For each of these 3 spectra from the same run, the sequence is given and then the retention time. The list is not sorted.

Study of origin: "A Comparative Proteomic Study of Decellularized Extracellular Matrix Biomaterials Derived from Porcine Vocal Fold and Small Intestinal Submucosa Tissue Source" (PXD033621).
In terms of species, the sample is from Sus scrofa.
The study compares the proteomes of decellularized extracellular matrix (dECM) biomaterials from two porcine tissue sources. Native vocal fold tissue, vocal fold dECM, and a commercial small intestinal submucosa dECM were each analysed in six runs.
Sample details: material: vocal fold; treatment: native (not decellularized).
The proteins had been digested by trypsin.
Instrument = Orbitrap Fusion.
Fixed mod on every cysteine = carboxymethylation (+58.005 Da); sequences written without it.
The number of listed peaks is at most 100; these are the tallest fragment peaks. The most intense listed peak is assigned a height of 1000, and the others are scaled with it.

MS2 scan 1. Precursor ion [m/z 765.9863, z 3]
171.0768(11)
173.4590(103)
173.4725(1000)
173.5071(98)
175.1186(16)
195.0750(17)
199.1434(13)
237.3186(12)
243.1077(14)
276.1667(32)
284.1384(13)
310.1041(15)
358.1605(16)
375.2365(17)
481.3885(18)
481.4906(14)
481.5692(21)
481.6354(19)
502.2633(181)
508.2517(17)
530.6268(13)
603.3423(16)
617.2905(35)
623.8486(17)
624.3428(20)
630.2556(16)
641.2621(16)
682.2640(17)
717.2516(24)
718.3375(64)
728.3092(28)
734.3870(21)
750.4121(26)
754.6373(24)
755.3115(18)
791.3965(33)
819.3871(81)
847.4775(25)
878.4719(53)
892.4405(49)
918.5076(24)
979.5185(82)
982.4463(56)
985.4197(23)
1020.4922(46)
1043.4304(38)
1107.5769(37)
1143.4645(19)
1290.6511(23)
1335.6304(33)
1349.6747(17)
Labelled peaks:
ion	m/z
y(1)	175.1186
b(2)-NH3	195.0750
y(2)	276.1667
b(3)-NH3	310.1041
y(4)	502.2633
y(5)	617.2905
y(6)	718.3375
y(7)	819.3871
y(8)	982.4463
y(16)²⁺	985.4197
y(9)	1143.4645
Peptide: NPDNDEKGPWCYTTDPETR (0.99)
Likely co-fragmented peptide: IEDEQALAM(ox)QLQK, charge 2, m/z 766.88; its peaks: b(3) 358.1605, y(6) 734.3870, y(7) 847.4775, y(8) 918.5076
Elution time: 55.1 minutes

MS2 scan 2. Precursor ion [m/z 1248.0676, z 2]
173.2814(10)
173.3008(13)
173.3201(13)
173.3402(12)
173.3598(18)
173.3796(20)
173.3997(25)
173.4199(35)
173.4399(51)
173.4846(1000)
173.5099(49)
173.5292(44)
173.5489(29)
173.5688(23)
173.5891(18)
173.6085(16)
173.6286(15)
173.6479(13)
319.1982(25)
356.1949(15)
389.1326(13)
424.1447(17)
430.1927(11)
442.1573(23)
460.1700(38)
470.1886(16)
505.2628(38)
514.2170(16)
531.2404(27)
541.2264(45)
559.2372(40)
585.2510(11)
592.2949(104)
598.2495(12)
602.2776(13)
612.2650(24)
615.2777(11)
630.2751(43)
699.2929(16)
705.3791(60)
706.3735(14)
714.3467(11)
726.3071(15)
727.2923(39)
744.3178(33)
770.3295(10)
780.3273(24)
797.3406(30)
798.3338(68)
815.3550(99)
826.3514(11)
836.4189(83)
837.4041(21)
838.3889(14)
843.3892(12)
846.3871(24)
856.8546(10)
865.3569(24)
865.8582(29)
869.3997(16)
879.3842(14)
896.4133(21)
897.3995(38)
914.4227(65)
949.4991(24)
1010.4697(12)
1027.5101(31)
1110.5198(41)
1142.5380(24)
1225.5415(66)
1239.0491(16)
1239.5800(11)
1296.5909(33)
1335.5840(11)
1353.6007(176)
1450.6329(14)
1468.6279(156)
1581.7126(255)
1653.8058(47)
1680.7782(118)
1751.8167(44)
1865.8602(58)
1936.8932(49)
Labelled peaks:
ion	m/z
y(3)	319.1982
internal VANA	356.1949
internal EGSD	389.1326
b(5)-H2O	442.1573
b(5)	460.1700
y(5)	505.2628
a(6)	531.2404
b(6)-H2O	541.2264
b(6)	559.2372
y(6)	592.2949
a(7)	602.2776
b(7)-H2O	612.2650
b(7)	630.2751
y(7)	705.3791
b(8)-H2O	726.3071
b(8)-NH3	727.2923
b(8)	744.3178
b(9)-H2O	797.3406
b(9)-NH3	798.3338
b(9)	815.3550
y(8)	836.4189
b(10)-H2O	896.4133
b(10)-NH3	897.3995
b(10)	914.4227
y(9)	949.4991
b(11)-NH3	1010.4697
b(11)	1027.5101
y(10)	1110.5198
b(12)	1142.5380
y(11)	1225.5415
precursor-H2O²⁺	1239.0491
y(12)	1296.5909
y(13)-H2O	1335.5840
y(13)	1353.6007
y(14)-H2O	1450.6329
y(14)	1468.6279
y(15)	1581.7126
y(16)	1680.7782
y(17)	1751.8167
y(18)	1865.8602
y(19)	1936.8932
Peptide: AEGSDVANAVLDGADCIMLSGETAK (0.99)
Elution time: 119.9 minutes

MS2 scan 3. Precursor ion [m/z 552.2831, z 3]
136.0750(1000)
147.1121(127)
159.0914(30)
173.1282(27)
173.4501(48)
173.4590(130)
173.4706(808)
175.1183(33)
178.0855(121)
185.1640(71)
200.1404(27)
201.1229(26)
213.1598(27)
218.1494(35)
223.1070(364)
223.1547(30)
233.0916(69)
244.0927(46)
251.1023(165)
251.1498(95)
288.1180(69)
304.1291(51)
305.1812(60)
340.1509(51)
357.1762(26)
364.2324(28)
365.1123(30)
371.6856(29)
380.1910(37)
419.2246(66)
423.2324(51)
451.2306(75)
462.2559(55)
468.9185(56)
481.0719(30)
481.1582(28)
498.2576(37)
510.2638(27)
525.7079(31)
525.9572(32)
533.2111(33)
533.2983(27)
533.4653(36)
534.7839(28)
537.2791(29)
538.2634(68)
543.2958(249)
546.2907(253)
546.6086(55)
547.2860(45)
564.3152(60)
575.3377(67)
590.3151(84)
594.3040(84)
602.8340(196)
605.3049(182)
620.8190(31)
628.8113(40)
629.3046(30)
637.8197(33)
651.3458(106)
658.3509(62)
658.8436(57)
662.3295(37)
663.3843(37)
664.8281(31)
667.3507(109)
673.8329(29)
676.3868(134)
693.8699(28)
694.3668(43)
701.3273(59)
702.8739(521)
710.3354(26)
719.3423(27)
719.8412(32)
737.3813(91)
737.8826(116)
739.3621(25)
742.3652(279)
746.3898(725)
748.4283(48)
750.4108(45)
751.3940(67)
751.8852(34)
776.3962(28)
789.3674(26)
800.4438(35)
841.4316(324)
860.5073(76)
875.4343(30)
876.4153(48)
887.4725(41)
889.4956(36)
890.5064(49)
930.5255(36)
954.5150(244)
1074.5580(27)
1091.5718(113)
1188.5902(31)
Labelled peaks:
ion	m/z
Y immonium	136.0750
y(1)	147.1121
W immonium	159.0914
internal IV-CO	185.1640
y(2)-H2O	200.1404
y(2)-NH3	201.1229
internal IV	213.1598
y(2)	218.1494
a(2)	223.1070
internal LH-CO	223.1547
b(2)-H2O	233.0916
b(2)	251.1023
internal LH	251.1498
internal SAE	288.1180
b(3)-H2O	304.1291
y(3)	305.1812
internal LHI	364.2324
y(6)²⁺	371.6856
internal ELH	380.1910
y(4)	419.2246
internal AELH	451.2306
y(12)³⁺	468.9185
y(9)-H2O²⁺	537.2791
y(9)²⁺	546.2907
precursor-NH3³⁺	546.6086
y(10)²⁺	602.8340
y(5)	605.3049
y(11)-H2O²⁺	658.3509
y(11)-NH3²⁺	658.8436
y(11)²⁺	667.3507
y(12)-H2O²⁺	693.8699
y(12)-NH3²⁺	694.3668
b(6)	701.3273
y(12)²⁺	702.8739
b(12)-H2O²⁺	710.3354
b(12)²⁺	719.3423
b(12)²⁺+i	719.8412
y(13)-H2O²⁺	737.3813
y(13)-NH3²⁺	737.8826
y(6)	742.3652
y(13)²⁺	746.3898
y(7)	841.4316
y(8)	954.5150
y(9)-NH3	1074.5580
y(9)	1091.5718
Peptide: YSAELHIVHWNSAK (0.99)
Elution time: 46.1 minutes